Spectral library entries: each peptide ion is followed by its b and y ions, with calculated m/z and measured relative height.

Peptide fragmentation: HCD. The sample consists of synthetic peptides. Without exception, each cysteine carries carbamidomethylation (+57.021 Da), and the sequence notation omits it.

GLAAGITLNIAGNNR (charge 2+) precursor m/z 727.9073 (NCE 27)
171.113 : 11 [b2+], 175.119 : 3 [y1+], 242.150 : 33 [b3+], 289.162 : 5 [y2+], 313.187 : 15 [b4+], 370.208 : 22 [b5+], 403.205 : 3 [y3+], 460.226 : 28 [y4+]
483.293 : 16 [b6+], 486.765 : 2 [y9++], 531.263 : 36 [y5+], 543.307 : 1 [y10++], 571.817 : 1 [y11++], 584.340 : 8 [b7+], 607.336 : 5 [y12++], 642.855 : 4 [y13++]
644.347 : 15 [y6+], 697.424 : 4 [b8+], 758.390 : 45 [y7+], 811.467 : 2 [b9+], 871.474 : 35 [y8+], 924.551 : 5 [b10+], 972.522 : 100 [y9+], 995.588 : 3 [b11+]
1085.606 : 16 [y10+], 1142.628 : 46 [y11+], 1213.665 : 11 [y12+], 1284.702 : 4 [y13+]

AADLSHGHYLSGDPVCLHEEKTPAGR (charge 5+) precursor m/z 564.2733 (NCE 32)
143.081 : 27 [b2+], 175.119 : 10 [y1+], 200.619 : 50 [y4++], 232.140 : 8 [y2+], 258.108 : 29 [b3+], 303.178 : 24 [y3+], 342.177 : 2 [y9+++], 371.193 : 2 [b4+]
379.711 : 2 [y7++], 395.186 : 15 [b8++], 400.230 : 100 [y4+], 433.215 : 4 [y11+++], 444.233 : 4 [y8++], 458.225 : 2 [b5+], 476.717 : 21 [b9++], 498.589 : 45 [y13+++]
501.278 : 18 [y5+], 512.762 : 32 [y9++], 533.259 : 14 [b10++], 569.304 : 12 [y10++], 576.775 : 5 [b11++], 595.283 : 4 [b6+], 605.286 : 5 [b12++], 629.373 : 7 [y6+]
649.320 : 66 [y11++], 652.305 : 4 [b7+], 662.799 : 62 [b13++], 698.854 : 13 [y12++], 711.326 : 11 [b14++], 730.329 : 6 [b20+++], 747.380 : 66 [y13++], 758.416 : 10 [y7+]
787.378 : 5 [y21+++], 789.364 : 19 [b8+], 804.894 : 4 [y14++], 816.389 : 6 [y22+++], 833.404 : 12 [y15++], 876.920 : 21 [y16++], 887.458 : 12 [y8+], 933.462 : 5 [y17++]
952.427 : 5 [b9+], 1024.517 : 7 [y9+], 1324.592 : 5 [b13+]

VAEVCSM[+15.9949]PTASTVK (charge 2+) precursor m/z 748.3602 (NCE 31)
147.113 : 9 [y1+], 171.113 : 66 [b2+], 246.181 : 5 [y2+], 300.155 : 90 [b3+], 347.229 : 8 [y3+], 352.203 : 2 [y7++], 399.224 : 13 [b4+], 434.261 : 14 [y4+]
505.298 : 8 [y5+], 549.252 : 18 [y10++], 559.254 : 2 [b5+], 598.786 : 9 [y11++], 606.346 : 6 [y6+], 703.398 : 100 [y7+], 793.322 : 3 [b7+], 850.434 : 22 [y8+]
937.466 : 55 [y9+], 1097.497 : 73 [y10+], 1196.565 : 20 [y11+], 1325.608 : 7 [y12+]

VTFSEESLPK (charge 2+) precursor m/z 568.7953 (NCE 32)
147.113 : 35 [y1+], 201.123 : 68 [b2+], 244.166 : 70 [y2+], 357.250 : 9 [y3+], 444.282 : 13 [y4+], 468.737 : 9 [y8++], 519.261 : 4 [y9++], 573.324 : 17 [y5+]
693.309 : 6 [b6+], 702.367 : 28 [y6+], 789.399 : 79 [y7+], 936.467 : 100 [y8+], 1037.515 : 35 [y9+]

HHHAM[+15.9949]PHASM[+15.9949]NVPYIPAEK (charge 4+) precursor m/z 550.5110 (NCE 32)
138.066 : 1 [b2++], 147.113 : 4 [y1+], 206.596 : 1 [b3++], 222.626 : 1 [y4++], 242.114 : 3 [b4++], 275.125 : 27 [b2+], 276.155 : 6 [y2+], 288.794 : 1 [b7+++]
312.473 : 1 [b8+++], 315.632 : 3 [b5++], 341.484 : 7 [b9+++], 347.193 : 4 [y3+], 364.158 : 1 [b6++], 390.496 : 19 [b10+++], 409.226 : 20 [y7++], 412.184 : 3 [b3+]
428.510 : 12 [b11+++], 432.688 : 7 [b7++], 444.245 : 100 [y4+], 461.533 : 3 [b12+++], 468.206 : 7 [b8++], 483.221 : 2 [b4+], 511.722 : 12 [b9++], 557.329 : 13 [y5+]
585.240 : 26 [b10++], 630.257 : 6 [b5+], 642.261 : 71 [b11++], 691.796 : 6 [b12++], 720.393 : 7 [y6+], 727.309 : 1 [b6+], 817.445 : 78 [y7+], 821.854 : 1 [b14++]
864.368 : 2 [b7+], 935.405 : 1 [b8+]

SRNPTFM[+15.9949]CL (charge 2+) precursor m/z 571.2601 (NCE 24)
132.102 : 4 [y1+], 244.140 : 8 [b2+], 292.133 : 80 [y2+], 352.180 : 1 [b6++], 358.183 : 19 [b3+], 425.697 : 20 [b7++], 439.168 : 34 [y3+], 455.236 : 3 [b4+]
505.713 : 35 [b8++], 556.284 : 27 [b5+], 586.236 : 14 [y4+], 687.284 : 2 [y5+], 703.352 : 48 [b6+], 784.337 : 15 [y6+], 850.388 : 100 [b7+], 898.380 : 9 [y7+]
1010.418 : 13 [b8+]